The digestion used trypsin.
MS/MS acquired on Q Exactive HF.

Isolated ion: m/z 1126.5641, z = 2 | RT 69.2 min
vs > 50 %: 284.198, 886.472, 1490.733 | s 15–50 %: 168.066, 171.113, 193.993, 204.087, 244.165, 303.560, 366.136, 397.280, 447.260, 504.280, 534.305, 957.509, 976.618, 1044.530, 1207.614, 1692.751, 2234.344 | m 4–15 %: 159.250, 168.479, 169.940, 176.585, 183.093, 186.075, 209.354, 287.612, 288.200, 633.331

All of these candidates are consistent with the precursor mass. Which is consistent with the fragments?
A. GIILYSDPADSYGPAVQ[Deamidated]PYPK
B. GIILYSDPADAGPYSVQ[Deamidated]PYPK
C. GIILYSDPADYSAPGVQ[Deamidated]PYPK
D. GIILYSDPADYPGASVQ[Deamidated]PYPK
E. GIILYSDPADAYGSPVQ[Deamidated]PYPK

GIILYSDPADYSAPGVQ[Deamidated]PYPK, candidate C. b and y ion matches: 10 for A, 9 for B, 12 for C, 10 for D and 9 for E.

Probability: 0.99
Ion assignments: 284.198 b3+ | 886.472 y8+ | 1490.733 y14+ | 504.280 y4+ | 244.165 y2+ | 1692.751 y16+ | 1044.530 y10+ | 1207.614 y11+ | 397.280 b4+ | 957.509 y9+ | 171.113 b2+ | 633.331 y5+